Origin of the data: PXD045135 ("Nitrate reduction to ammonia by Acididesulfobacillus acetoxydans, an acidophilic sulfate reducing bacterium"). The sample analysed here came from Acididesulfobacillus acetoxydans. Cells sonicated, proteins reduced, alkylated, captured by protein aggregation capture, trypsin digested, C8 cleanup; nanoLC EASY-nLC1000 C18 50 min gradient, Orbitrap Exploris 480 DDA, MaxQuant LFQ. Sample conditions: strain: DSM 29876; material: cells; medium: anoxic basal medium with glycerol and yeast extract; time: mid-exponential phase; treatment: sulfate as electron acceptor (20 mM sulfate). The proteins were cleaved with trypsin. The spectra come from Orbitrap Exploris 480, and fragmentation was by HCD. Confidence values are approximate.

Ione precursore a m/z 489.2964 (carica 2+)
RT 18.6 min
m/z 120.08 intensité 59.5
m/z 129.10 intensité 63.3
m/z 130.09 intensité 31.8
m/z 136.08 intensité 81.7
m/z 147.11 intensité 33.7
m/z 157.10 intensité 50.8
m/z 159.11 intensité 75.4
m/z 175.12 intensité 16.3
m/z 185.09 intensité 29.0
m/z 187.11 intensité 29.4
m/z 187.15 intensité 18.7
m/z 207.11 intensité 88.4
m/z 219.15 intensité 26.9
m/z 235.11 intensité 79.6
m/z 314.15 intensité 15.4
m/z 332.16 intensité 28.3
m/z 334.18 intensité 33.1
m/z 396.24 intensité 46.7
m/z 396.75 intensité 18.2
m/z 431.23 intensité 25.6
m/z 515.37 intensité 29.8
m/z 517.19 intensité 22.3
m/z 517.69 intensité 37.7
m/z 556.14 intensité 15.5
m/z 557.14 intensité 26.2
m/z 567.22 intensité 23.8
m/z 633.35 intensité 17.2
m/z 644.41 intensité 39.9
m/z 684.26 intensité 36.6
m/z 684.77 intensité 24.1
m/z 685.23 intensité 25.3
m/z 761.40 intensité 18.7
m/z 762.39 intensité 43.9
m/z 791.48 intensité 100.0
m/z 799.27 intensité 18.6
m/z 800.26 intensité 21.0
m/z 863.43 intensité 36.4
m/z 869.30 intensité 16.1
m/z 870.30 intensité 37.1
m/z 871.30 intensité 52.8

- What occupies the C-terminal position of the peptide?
  R, that is, arginine.

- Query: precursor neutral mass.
  It is 976.578 Da, since (m/z − 1.00728) × 2 gives that value.

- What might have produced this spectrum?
  SVFEIVKR (95%)

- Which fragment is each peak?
  120.08  Imm-F
159.11  a2+
175.12  y1+
187.11  b2+
334.18  b3+
396.24  y6++
515.37  y4+
644.41  y5+
791.48  y6+

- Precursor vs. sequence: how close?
  The error is +7.8 ppm relative to the theoretical m/z of 489.2926.